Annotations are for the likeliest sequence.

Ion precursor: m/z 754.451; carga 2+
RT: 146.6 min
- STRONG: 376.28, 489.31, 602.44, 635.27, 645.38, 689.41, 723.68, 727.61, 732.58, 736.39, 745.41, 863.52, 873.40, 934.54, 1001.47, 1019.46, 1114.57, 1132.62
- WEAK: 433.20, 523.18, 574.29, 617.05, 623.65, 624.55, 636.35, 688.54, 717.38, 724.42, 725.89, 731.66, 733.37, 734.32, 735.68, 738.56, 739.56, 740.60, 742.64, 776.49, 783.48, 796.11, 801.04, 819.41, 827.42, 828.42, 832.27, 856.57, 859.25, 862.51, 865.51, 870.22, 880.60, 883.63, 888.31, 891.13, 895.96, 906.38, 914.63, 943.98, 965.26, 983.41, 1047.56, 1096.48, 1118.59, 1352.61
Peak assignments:
376.28  y1
433.20  a4
489.31  y2
574.29  b5
602.44  y3
645.38  b6
689.41  y4
745.41  parent-H2O(2+)
776.49  y5
819.41  b8
863.52  y6
906.38  b9
934.54  y7
1001.47  b10-H2O
1019.46  b10
1047.56  y8
1114.57  b11-H2O
1118.59  y9
1132.62  b11
Best candidate: EFLALASSSLLK[TMT6plex]
Estimated confidence: secure, 99%
Modified residues: a TMT 6/10/11-plex tag on K12
Elemental formula: C67[13C]4H119N14[15N]O20
Intensity explained: 56%
Taxon: Homo sapiens

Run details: This one is from Homo sapiens. Protein digestion was performed with trypsin. Instrument: Orbitrap Fusion; fragmentation: CID. MS2 resolution: low (0.5 m/z tolerance).